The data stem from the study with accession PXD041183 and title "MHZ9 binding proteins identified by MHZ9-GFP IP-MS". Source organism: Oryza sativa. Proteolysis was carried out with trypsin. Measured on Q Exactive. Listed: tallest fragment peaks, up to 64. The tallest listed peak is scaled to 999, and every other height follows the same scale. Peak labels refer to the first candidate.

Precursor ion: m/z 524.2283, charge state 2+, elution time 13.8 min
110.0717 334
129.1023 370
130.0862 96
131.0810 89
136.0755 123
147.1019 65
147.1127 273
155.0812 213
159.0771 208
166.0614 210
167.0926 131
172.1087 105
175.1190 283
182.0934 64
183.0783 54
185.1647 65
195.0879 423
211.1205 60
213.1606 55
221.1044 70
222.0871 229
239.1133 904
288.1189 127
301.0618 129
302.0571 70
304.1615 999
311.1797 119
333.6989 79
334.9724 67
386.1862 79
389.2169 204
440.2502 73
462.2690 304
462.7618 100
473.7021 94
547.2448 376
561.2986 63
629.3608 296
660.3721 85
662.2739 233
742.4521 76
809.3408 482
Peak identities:
m/z 175.1190: y1 +R
m/z 304.1615: y2 +E
m/z 547.2448: y5 +AGD
m/z 662.2739: y6 +D
m/z 809.3408: y7 +F
m/z 473.7021: y8^2 +H
m/z 239.1133: b2 +TH
m/z 386.1862: b3 +F
m/z 221.1044: b2-H2O
m/z 211.1205: a2
m/z 110.0717: imm H
Rank 1: THFDAGDER (prob. 0.99)
Molecular formula: C43H62N14O17
Mass error: +0.3 ppm
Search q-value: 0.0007